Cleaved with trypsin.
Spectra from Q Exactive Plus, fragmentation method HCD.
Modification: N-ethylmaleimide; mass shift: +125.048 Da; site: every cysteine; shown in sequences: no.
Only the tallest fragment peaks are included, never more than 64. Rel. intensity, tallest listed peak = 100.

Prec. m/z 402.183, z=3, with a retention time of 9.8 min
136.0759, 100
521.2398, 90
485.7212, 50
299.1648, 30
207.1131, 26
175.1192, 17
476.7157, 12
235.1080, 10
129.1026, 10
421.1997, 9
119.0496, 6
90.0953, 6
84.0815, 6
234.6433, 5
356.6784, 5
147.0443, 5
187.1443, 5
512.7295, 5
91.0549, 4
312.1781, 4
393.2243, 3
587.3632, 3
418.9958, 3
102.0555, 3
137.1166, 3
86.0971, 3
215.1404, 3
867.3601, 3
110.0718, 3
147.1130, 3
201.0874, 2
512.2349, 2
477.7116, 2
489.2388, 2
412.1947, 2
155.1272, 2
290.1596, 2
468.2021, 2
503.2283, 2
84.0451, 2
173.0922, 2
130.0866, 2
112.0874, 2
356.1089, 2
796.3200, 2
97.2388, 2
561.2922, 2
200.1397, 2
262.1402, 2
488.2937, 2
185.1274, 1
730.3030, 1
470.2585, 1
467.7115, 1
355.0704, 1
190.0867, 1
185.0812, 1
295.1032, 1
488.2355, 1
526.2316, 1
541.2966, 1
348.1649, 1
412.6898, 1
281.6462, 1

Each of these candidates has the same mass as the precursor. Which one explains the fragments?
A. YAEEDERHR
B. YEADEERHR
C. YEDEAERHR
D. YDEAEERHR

YAEEDERHR, labeled A. The counts of b and y ions that match are 9 for A, 6 for B, 5 for C and 5 for D.

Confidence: 99%
Fragment assignments:
84.0451 → E-H2O immonium
102.0555 → E immonium
110.0718 → H immonium
112.0874 → R-NH3 immonium
136.0759 → Y immonium
173.0922 → internal-AE-CO
175.1192 → y1
201.0874 → internal-AE
207.1131 → a2
234.6433 → y3++
235.1080 → b2
290.1596 → y4-H2O++
299.1648 → y4++
312.1781 → y2
348.1649 → y5-NH3++
356.6784 → y5++
412.1947 → y6-H2O++
412.6898 → y6-NH3++
421.1997 → y6++
476.7157 → y7-H2O++
485.7212 → y7++
512.2349 → y8-H2O++
512.7295 → y8-NH3++
521.2398 → y8++